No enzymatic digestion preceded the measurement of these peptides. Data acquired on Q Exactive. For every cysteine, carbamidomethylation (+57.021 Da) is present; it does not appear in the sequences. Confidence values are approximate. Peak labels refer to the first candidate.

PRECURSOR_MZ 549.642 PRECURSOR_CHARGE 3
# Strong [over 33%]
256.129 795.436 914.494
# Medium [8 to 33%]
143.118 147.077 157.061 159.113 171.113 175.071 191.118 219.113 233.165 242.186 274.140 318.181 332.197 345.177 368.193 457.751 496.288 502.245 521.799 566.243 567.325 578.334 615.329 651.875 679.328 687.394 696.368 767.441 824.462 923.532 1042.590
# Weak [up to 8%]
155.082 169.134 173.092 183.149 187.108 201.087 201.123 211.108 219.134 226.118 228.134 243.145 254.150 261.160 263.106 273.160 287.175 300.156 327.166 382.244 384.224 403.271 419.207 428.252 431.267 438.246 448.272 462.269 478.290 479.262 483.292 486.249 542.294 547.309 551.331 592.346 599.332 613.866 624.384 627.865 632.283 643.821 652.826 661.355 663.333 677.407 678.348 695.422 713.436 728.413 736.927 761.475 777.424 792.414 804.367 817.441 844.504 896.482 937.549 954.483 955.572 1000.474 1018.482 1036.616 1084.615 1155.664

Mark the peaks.
914.494 y(9), 256.129 b(3)-H2O, 175.071 b(2), 496.288 int. PGVNK, 147.077 a(2), 521.799 y(10)++, 687.394 y(13)++, 274.140 b(3), 318.181 int. VAF, 1042.590 y(10), 651.875 y(12)++, 578.334 y(11)++, 567.325 int. PGVNKA, 332.197 int. AFI, 457.751 y(9)++, 368.193 int. PGVN, 157.061 b(2)-H2O, 345.177 b(4), 542.294 b(11)-NH3++, 219.134 y(2), 201.123 y(2)-H2O, 896.482 y(9)-H2O, 1155.664 y(11), 661.355 y(6), 817.441 y(8), 254.150 int. PGV, 547.309 y(5), 382.244 int. KPGV, 300.156 int. AEV, 327.166 b(4)-H2O, 728.413 y(14)-NH3++, 431.267 int. VAFI, 736.927 y(14)++, 428.252 int. KAEV

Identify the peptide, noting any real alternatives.
SSVAFIKPGVNKAEVT
Estimated probability: 99%

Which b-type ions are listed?
b2, b3 and b4.

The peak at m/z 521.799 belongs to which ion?
Peak at m/z 521.799, assigned y(10)++: the last 10 residues (KPGVNKAEVT), charge 2+.

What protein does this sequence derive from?
SLAM family member 5 (Cd84, Q18PI6, Mus musculus), residues 58 to 73.

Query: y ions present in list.
y2, y5, y6, y8, y9, y10, y11, y12, y13 and y14.